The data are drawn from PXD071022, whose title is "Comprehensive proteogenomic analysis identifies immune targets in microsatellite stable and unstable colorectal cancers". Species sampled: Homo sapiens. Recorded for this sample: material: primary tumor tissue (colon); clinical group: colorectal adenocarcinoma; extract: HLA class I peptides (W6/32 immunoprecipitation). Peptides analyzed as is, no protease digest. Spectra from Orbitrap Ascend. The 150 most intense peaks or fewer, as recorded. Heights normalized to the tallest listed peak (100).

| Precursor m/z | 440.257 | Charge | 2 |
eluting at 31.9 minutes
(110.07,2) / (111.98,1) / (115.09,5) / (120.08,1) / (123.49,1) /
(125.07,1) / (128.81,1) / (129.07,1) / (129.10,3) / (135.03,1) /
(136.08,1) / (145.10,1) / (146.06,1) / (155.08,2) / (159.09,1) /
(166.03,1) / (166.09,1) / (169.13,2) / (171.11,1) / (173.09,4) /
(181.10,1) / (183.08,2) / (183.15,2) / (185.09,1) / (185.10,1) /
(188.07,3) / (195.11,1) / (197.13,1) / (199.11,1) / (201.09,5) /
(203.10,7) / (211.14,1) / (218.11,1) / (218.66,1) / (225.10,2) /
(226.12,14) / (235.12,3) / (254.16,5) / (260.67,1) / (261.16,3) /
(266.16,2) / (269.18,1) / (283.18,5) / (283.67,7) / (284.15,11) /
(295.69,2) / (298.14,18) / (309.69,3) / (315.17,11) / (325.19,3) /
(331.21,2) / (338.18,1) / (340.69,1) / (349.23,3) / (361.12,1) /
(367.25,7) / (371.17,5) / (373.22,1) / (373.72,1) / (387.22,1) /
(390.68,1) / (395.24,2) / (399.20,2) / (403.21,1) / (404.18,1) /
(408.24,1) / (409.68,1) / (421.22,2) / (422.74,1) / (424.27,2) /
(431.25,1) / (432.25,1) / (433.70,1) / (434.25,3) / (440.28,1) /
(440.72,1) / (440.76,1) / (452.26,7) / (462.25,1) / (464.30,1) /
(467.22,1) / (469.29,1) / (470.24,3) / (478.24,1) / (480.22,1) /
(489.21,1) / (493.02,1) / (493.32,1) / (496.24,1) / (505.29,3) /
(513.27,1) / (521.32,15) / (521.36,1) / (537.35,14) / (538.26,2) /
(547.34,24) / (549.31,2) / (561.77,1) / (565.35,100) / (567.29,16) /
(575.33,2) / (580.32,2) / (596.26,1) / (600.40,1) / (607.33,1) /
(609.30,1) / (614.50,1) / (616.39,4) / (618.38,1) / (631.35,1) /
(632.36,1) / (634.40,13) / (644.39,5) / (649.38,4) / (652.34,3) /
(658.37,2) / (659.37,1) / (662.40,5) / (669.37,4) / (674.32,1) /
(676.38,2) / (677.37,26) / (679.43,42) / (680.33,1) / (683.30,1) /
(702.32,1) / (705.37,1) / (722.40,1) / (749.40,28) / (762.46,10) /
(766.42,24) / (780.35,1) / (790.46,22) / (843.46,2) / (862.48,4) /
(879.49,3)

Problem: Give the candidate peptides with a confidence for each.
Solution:
  LPRPTPQA | 99%

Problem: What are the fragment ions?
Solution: 218.11 = y2, 315.17 = y3, 513.27 = y5, 669.37 = y6, 766.42 = y7, 211.14 = b2, 367.25 = b3, 464.30 = b4, 565.35 = b5, 283.18 = b5++, 662.40 = b6, 790.46 = b7, 201.09 = y2-NH3, 298.14 = y3-NH3, 496.24 = y5-NH3, 652.34 = y6-NH3, 749.40 = y7-NH3, 349.23 = b3-H2O, 547.34 = b5-H2O, 644.39 = b6-H2O, 183.15 = a2, 537.35 = a5, 634.40 = a6, 762.46 = a7, 431.25 = precursor-H2O++, 171.11 = internal PT-CO, 181.10 = internal PT-H2O, 199.11 = internal PT, 226.12 = internal PQ, 254.16 = internal PR, 452.26 = internal PRPT, 549.31 = internal PRPTP, 677.37 = internal PRPTPQ

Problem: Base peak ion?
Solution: m/z 565.35, ion b5, the first 5 residues (LPRPT), charge 1+.